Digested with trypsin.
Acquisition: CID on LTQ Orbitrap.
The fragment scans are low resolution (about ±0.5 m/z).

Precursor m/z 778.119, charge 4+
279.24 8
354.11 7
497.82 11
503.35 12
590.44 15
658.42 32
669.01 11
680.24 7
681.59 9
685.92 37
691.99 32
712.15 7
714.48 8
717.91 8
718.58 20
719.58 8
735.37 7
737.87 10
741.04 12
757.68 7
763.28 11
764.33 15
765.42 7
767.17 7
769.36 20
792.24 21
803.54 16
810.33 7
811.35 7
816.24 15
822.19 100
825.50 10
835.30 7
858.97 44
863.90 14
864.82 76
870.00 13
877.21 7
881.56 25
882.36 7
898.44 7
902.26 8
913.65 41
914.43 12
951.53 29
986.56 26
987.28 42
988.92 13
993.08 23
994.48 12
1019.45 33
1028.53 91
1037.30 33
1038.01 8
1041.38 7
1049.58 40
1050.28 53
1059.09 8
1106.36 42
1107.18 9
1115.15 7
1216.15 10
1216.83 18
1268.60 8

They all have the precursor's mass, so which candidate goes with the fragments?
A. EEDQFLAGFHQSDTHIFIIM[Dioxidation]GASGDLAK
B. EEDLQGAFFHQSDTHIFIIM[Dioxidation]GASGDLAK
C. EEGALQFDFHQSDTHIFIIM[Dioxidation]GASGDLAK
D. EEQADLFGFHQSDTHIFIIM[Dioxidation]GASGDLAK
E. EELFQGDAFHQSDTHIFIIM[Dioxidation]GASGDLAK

Answer: E, EELFQGDAFHQSDTHIFIIM[Dioxidation]GASGDLAK. b and y ions matched to peaks: 15 for A, 15 for B, 15 for C, 16 for D and 19 for E.

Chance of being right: 90%
Ions assigned: 822.19 y23³⁺ | 864.82 y24³⁺ | 1106.36 b19-H2O²⁺ | 913.65 y25³⁺ | 1049.58 b18-H2O²⁺ | 1037.30 y19²⁺ | 691.99 y19³⁺ | 951.53 y26³⁺ | 881.56 y9 | 993.08 b17-H2O²⁺ | 718.58 y8 | 803.54 y15²⁺ or b14²⁺ | 590.44 y6 | 870.00 b23³⁺ | 503.35 y5 | 994.48 y10 or y27³⁺ | 741.04 y20³⁺ | 497.82 y10²⁺ | 1216.15 b21-H2O²⁺ | 719.58 y8 isotope | 1115.15 b19²⁺